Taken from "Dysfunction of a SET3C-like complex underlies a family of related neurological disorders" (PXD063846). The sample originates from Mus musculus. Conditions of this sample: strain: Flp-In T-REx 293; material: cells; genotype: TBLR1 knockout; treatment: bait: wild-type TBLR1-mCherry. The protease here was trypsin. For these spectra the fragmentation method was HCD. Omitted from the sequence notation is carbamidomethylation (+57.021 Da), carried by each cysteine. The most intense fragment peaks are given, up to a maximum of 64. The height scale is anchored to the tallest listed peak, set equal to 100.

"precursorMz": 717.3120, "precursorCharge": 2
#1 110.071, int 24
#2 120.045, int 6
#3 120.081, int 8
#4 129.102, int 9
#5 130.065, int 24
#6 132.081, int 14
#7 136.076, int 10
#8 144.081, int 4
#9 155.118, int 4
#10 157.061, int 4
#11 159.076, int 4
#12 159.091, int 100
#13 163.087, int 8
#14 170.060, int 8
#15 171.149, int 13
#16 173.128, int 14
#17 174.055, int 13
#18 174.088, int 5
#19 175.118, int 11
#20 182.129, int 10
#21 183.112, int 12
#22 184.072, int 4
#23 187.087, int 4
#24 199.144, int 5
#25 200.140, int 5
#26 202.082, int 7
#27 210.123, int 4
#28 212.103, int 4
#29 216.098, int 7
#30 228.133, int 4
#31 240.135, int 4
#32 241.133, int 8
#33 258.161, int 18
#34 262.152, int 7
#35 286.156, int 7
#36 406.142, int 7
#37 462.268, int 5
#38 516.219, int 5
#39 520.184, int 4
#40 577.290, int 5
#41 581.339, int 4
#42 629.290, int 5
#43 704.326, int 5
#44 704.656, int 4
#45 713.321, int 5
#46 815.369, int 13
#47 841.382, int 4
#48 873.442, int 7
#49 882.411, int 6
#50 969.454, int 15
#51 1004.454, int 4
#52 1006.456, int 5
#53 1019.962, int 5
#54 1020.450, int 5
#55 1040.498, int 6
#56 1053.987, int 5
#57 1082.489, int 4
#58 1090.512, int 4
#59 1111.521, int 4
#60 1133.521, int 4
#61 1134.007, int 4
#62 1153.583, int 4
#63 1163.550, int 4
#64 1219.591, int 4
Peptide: (-17.03)-QFM(+15.99)NVWTDHEK (90%)
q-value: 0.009 | From protein: Nuclear receptor corepressor 1 (Ncor1, Q60974) | Protein positions: 435-445 | Species: Mus musculus | Precursor neutral mass: 1432.609 Da | Order not fixed by the main ion series: Q1-M3, T7-K11
Peak identities: 629.290 y(5) | 815.369 y(6) | 406.142 b(3) | 520.184 b(4) | 129.102 y(1)-H2O | 1111.521 y(9)-CH4SO | 110.071 imm H | 120.081 imm F | 159.091 imm W